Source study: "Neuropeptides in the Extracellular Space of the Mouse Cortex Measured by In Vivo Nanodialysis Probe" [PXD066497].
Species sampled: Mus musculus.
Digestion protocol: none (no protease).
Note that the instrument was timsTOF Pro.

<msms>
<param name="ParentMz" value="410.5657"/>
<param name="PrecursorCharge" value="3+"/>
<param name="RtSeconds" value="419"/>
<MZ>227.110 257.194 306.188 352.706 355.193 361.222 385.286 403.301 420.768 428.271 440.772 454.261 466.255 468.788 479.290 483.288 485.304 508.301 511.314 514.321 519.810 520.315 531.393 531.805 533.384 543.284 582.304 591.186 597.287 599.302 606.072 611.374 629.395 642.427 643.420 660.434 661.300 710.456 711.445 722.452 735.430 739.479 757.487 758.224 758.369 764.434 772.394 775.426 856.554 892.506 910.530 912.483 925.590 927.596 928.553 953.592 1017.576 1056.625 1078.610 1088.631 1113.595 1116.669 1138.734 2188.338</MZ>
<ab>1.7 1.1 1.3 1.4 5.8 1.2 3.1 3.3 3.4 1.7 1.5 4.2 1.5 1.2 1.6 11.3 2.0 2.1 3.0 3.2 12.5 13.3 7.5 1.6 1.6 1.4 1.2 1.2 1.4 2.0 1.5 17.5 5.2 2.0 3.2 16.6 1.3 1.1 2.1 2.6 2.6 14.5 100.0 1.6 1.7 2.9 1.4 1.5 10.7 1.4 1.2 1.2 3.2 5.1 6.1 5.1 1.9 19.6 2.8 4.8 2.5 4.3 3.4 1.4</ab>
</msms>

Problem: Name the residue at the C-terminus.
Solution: Lysine (K)

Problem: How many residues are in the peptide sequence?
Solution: Peptide length = 10 residues.

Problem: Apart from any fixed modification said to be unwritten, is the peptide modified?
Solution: Yes, the following: acetylation on the N-terminus.

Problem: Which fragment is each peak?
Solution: y2-H2O = 257.19 | int(PEK) = 355.19 | y3-H2O = 385.29 | y3 = 403.30 | int(VPEK) = 454.26 | int(PEKK) = 483.29 | y9-H2O++ = 519.81 | y9-H2O++ iso1 = 520.32 | y4 = 531.39 | y5-H2O = 642.43 | y5 = 660.43 | y6-H2O = 739.48 | y6 = 757.49 | y7 = 856.55 | y8 = 927.60 | y9 = 1056.63

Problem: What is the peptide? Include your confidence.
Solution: [Acetyl]-MEAVPEKKKK, probability 0.99

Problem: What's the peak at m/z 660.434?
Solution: The signal at m/z 660.434 corresponds to y5, namely the last 5 residues (EKKKK), charge 1+.